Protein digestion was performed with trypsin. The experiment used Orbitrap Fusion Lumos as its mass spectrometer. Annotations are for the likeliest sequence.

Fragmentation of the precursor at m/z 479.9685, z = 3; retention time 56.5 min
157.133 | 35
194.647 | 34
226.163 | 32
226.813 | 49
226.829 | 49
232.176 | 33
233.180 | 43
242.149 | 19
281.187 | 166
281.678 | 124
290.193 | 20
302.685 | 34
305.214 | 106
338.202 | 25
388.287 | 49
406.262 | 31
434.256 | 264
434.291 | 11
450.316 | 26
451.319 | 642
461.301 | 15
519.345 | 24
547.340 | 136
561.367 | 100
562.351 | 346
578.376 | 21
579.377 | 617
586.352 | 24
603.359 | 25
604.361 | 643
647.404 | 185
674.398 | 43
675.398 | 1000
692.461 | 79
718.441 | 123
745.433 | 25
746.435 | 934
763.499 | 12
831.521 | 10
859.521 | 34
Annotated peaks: y1+ = 451.319 | y1++ = 226.163 | y2+ = 579.377 | y2++ = 290.193 | y3+ = 692.461 | y4+ = 763.499 | b1+ = 434.256 | b2+ = 547.340 | b3+ = 604.361 | b4+ = 675.398 | b5+ = 746.435 | b6+ = 859.521 | y1-NH3+ = 434.291 | y2-H2O+ = 561.367 | y2-NH3+ = 562.351 | y2-NH3++ = 281.678 | b3-H2O+ = 586.352 | a1+ = 406.262 | a2+ = 519.345 | a4+ = 647.404 | a5+ = 718.441 | a6+ = 831.521 | int(IQ) = 242.149 | tag ion = 305.214
Candidates:
#1 [TMTpro]-EIGAAIQK[TMTpro] [almost certain, 99%]
Modifications: a TMTpro tag on the N-terminus and a TMTpro tag on K8; Precursor error: -0.8 ppm; Share of listed intensity explained: 89%